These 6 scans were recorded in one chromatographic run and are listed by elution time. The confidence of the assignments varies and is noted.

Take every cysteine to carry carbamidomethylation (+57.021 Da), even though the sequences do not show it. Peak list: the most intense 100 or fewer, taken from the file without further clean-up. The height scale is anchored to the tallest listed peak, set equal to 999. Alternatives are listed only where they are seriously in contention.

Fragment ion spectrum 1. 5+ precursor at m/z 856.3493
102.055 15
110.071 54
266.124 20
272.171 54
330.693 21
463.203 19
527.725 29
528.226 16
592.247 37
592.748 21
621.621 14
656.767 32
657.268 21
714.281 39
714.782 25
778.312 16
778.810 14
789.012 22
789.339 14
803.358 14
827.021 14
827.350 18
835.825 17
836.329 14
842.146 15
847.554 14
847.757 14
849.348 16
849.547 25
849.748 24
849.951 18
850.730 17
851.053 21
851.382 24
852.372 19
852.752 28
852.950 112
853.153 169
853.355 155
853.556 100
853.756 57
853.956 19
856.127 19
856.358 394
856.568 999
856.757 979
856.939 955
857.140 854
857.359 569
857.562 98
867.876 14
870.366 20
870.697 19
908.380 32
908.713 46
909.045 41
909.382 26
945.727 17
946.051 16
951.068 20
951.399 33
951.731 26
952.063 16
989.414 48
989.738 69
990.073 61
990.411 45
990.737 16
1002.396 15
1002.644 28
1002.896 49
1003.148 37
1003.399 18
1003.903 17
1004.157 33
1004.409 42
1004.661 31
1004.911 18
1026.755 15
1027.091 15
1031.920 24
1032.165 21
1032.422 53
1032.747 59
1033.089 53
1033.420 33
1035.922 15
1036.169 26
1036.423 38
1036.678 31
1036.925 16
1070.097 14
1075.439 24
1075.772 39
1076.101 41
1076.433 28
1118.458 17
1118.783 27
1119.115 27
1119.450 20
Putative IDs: {"HQGKESEEEEEDQDEDEEQDKESQESEGSESQREPR": "confident, 99%"}
Marked peaks: p^5 (856.358); p-NH3^5 isotope (853.153); p-NH3^5 2nd isotope (853.355); p-NH3^5 (852.950); p-NH3^5 3rd isotope (853.556); immonium H (110.071); y2 (272.171); y26+++ (1032.422); y25+++ (989.414); y23+++ isotope (908.713); y23+++ 2nd isotope (909.045); y27+++ 2nd isotope (1076.101); y27+++ isotope (1075.772); b12++ (714.281); b9-H2O (1036.423); b10++ (592.247); y24+++ isotope (951.399); y23+++ (908.380); b11++ (656.767); b9++ (527.725); y27+++ 3rd isotope (1076.433); p-H2O^5 (852.752); y28+++ 2nd isotope (1119.115); y28+++ isotope (1118.783); y24+++ 2nd isotope (951.731); y23+++ 3rd isotope (909.382); b12++ isotope (714.782); y27+++ (1075.439); b11++ isotope (657.268); b10++ isotope (592.748); y24+++ (951.068); b2 (266.124); y28+++ 3rd isotope (1119.450); b8++ (463.203); y21+++ isotope (827.350); y28+++ (1118.458); b14++ (835.825); y24+++ 3rd isotope (952.063); b13++ (778.312); b9++ isotope (528.226); immonium E (102.055); y15++ (867.876); y14++ (803.358); b14++ isotope (836.329); y21+++ (827.021); y16+++ (621.621); b13++ isotope (778.810)

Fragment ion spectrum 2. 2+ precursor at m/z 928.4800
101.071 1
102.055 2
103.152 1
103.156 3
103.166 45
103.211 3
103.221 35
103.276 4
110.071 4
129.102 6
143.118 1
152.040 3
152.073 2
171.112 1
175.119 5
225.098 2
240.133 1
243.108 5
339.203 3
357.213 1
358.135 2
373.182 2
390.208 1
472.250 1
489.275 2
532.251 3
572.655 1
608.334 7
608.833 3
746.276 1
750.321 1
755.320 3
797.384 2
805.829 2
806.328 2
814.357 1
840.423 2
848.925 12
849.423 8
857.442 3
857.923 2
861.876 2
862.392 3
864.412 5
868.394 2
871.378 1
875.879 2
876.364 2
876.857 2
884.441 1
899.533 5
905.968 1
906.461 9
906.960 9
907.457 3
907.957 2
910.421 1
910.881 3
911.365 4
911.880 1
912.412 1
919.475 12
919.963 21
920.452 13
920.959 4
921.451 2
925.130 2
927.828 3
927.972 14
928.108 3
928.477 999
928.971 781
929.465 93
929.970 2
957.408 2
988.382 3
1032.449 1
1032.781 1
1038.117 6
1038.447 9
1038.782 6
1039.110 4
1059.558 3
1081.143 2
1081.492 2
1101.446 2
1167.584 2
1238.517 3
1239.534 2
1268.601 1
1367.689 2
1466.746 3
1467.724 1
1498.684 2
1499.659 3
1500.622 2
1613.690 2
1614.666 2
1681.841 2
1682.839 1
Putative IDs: {"AAPTGNERCPLTVVQSR": "confident, 99%"}
Marked peaks: p++ (928.477); p++ isotope (928.971); p++ 2nd isotope (929.465); p-NH3++ (919.963); p-H2O++ (919.475); y15-NH3++ (848.925); y15-NH3++ isotope (849.423); y10++ (608.334); y1 (175.119); y8 (899.533); y15++ (857.442); y10++ isotope (608.833); y9 (1059.558); b14 (1466.746); immonium E (102.055); b13 (1367.689); b16 (1681.841); p++ 3rd isotope (929.970); y3-NH3 (373.182); b8 (797.384); b9 (957.408); y4 (489.275); y4-NH3 (472.250); immonium Q (101.071); b3 (240.133); y16-NH3++ (884.441); b16 isotope (1682.839); b12 (1268.601); y3 (390.208)

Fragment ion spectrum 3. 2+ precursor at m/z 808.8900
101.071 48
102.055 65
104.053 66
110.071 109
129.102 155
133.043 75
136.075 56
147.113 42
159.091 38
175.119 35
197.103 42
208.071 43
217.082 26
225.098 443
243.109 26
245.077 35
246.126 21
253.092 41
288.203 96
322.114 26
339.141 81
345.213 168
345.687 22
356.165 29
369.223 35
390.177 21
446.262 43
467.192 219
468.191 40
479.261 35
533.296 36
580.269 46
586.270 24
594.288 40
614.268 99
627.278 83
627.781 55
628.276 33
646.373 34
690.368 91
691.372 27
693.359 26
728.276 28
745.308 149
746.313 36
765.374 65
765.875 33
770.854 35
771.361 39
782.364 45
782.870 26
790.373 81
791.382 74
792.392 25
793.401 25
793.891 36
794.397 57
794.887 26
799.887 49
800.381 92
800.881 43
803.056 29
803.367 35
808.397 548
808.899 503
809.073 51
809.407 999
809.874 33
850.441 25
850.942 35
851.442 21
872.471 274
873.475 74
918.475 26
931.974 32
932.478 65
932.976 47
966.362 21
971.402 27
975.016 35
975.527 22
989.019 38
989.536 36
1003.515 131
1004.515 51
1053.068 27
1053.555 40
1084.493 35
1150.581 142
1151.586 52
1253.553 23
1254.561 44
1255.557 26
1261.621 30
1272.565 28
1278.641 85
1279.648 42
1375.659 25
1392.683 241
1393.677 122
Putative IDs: {"SHNQFMPELSTPTK": "confident, 99%"}
Marked peaks: b2 (225.098); y8 (872.471); y12 (1392.683); y3 (345.213); y1-H2O (129.102); b6 (745.308); y10 (1150.581); y9 (1003.515); y12 isotope (1393.677); immonium H (110.071); b5 (614.268); p-NH3++ (800.381); y11 (1278.641); b3 (339.141); y8 isotope (873.475); immonium M (104.053); immonium E (102.055); y13++ (765.374); y10 isotope (1151.586); y9 isotope (1004.515); p-H2O++ (799.887); immonium Q (101.071); b11-H2O (1254.561); p-NH3++ isotope (800.881); y4 (446.262); a2 (197.103); y11 isotope (1279.648); y1 (147.113); y5 (533.296); b6 isotope (746.313); b9 (1084.493); y6 (646.373); y13++ isotope (765.875); y11-NH3 (1261.621); b11 (1272.565); b6-NH3 (728.276); b8 (971.402); b3-NH3 (322.114); int. NQ (243.109); b11-H2O isotope (1255.557); y12-NH3 (1375.659); a5 (586.270); int. NQF (390.177)

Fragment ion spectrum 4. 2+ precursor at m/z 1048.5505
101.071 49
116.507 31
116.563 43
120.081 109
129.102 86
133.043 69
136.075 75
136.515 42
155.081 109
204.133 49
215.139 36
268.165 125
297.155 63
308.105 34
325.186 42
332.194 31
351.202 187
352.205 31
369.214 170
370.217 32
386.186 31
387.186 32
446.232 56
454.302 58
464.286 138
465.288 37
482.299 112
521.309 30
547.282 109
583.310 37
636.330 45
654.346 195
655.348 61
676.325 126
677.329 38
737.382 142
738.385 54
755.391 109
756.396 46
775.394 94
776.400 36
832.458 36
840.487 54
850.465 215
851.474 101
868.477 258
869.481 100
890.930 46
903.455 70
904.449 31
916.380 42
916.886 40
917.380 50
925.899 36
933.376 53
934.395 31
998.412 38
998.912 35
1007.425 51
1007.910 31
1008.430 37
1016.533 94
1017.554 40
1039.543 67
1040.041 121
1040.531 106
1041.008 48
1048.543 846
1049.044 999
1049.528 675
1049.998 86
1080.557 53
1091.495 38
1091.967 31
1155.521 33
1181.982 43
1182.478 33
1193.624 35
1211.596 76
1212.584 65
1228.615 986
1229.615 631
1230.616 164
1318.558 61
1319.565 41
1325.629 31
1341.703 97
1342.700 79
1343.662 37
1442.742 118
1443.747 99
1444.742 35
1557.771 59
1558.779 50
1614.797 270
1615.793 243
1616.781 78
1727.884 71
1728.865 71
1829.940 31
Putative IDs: {"PGLTIGDTIPDLQVETNQGK": "leaning, 80%", "PGITIGDTIPDLQVETNQGK": "doubtful, 15%"}
Marked peaks, assuming the first: p++ isotope (1049.044); y11 (1228.615); p++ (1048.543); y11 isotope (1229.615); y15 (1614.797); b9 (868.477); y15 isotope (1615.793); b9-H2O (850.465); b7 (654.346); b4-H2O (351.202); b4 (369.214); y11 2nd isotope (1230.616); b8-H2O (737.382); b5-H2O (464.286); y6 (676.325); b3 (268.165); p-NH3++ (1040.041); y13 (1442.742); b5 (482.299); b8 (755.391); y5 (547.282); b2 (155.081); b9-H2O isotope (851.474); b9 isotope (869.481); y13 isotope (1443.747); y12 (1341.703); y7 (775.394); y9 (1016.533); y1-H2O (129.102); y12 isotope (1342.700); y11-NH3 (1211.596); y16 (1727.884); y8 (903.455); p-H2O++ (1039.543); b7 isotope (655.348); y14 (1557.771); a5 (454.302); y4 (446.232); a9 (840.487); b8-H2O isotope (738.385); b11 (1080.557); y14 isotope (1558.779); immonium Q (101.071); y2 (204.133); b8 isotope (756.396); b7-H2O (636.330); y6 isotope (677.329); b5-H2O isotope (465.288); int. LT (215.139); y7 isotope (776.400); y13 2nd isotope (1444.742); b12 (1193.624); b4 isotope (370.217); int. TIGD (387.186); b4-H2O isotope (352.205); y3 (332.194); b6-H2O (521.309)

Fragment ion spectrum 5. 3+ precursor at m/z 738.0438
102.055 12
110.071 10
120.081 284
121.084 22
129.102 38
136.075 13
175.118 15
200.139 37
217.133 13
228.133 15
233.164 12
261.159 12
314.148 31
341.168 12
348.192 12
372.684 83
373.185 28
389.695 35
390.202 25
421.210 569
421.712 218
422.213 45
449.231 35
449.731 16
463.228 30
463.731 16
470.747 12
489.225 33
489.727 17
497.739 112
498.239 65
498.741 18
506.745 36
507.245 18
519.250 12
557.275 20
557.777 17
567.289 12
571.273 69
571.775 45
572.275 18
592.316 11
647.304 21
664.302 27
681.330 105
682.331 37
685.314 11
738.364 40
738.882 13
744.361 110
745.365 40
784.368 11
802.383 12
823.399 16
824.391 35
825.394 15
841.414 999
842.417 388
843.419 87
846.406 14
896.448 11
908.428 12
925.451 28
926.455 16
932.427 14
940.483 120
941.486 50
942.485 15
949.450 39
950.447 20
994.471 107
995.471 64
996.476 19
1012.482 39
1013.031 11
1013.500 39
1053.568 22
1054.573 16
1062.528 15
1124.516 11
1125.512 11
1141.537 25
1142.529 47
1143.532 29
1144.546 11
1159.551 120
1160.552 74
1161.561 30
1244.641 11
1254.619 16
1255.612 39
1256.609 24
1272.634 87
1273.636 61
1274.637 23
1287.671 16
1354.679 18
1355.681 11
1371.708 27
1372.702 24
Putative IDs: {"(pyro)-QVKNNNPFSFLVPPQESQR": "confident, 99%"}
Marked peaks: y7 (841.414); y7++ (421.210); y7 isotope (842.417); immonium F (120.081); y7++ isotope (421.712); y8 (940.483); b10 (1159.551); b9-H2O++ (497.739); y6 (744.361); b9-H2O (994.471); b6 (681.330); b11 (1272.634); y7 2nd isotope (843.419); y6++ (372.684); b10 isotope (1160.552); b10-H2O++ (571.273); b9-H2O++ isotope (498.239); b9-H2O isotope (995.471); b11 isotope (1273.636); y8 isotope (941.486); b10-NH3 (1142.529); b10-H2O++ isotope (571.775); y7++ 2nd isotope (422.213); y6 isotope (745.365); b11-NH3 (1255.612); b9 (1012.482); b6 isotope (682.331); b9++ (506.745); y7-NH3 (824.391); b7++ (389.695); b8++ (463.228); b10 2nd isotope (1161.561); b10-NH3 isotope (1143.532); b8 (925.451); y6++ isotope (373.185); b12 (1371.708); b6-NH3 (664.302); b10-H2O (1141.537); b12 isotope (1372.702); b11-NH3 isotope (1256.609); b11 2nd isotope (1274.637); y9 (1053.568); immonium F isotope (121.084); y5 (647.304); b9-H2O 2nd isotope (996.476); b9-H2O++ 2nd isotope (498.741); b10-H2O++ 2nd isotope (572.275); b12-NH3 (1354.679); b9++ isotope (507.245); b8++ isotope (463.731); y7-H2O (823.399); b8 isotope (926.455); y11 (1287.671); b11-H2O (1254.619); y9 isotope (1054.573); y7-NH3 isotope (825.394); y1 (175.118); y8 2nd isotope (942.485); int. FL (261.159); y4 (519.250); immonium E (102.055); int. SFL (348.192); b6++ (341.168); b8-NH3 (908.428); b5 (567.289); int. FL-CO (233.164); y8++ (470.747); b12-NH3 isotope (1355.681); a11 (1244.641)

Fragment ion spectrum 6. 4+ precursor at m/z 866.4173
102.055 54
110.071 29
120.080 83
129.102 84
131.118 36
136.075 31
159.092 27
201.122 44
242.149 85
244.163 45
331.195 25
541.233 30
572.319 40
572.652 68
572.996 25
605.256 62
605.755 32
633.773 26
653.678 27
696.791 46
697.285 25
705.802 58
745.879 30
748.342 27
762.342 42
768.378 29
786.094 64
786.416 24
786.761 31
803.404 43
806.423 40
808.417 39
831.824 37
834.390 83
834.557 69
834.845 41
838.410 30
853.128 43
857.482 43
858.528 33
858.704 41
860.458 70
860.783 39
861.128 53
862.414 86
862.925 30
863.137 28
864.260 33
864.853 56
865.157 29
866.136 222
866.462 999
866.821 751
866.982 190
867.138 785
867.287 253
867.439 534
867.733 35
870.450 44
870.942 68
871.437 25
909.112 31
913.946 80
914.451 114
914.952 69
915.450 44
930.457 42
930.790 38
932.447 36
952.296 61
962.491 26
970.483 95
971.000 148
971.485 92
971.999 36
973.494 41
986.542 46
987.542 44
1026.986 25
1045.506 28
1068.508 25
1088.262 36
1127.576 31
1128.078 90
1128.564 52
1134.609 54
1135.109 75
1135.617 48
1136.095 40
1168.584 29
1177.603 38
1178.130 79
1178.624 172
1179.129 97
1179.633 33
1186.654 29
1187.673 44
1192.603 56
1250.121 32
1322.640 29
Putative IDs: {"GKHQQEEENEGGSILSGFTLEFLEHAFSVDK": "fairly confident, 90%"}
Marked peaks: y8-H2O (914.451); y17++ (970.483); b16++ (862.414); y1-H2O (129.102); immonium F (120.080); y16++ (913.946); b10++ (605.256); b13++ (705.802); y10 (1192.603); immonium E (102.055); b13-H2O++ (696.791); y15++ (870.450); y8-H2O isotope (915.450); y7 (803.404); b14++ (762.342); y8 (932.447); b10++ isotope (605.755); y21++ (1127.576); y13++ (768.378); immonium H (110.071); b11++ (633.773)

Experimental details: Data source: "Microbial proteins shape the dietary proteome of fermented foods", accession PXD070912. For digestion, trypsin was used. Recorded with HCD fragmentation (instrument: Orbitrap Exploris 480).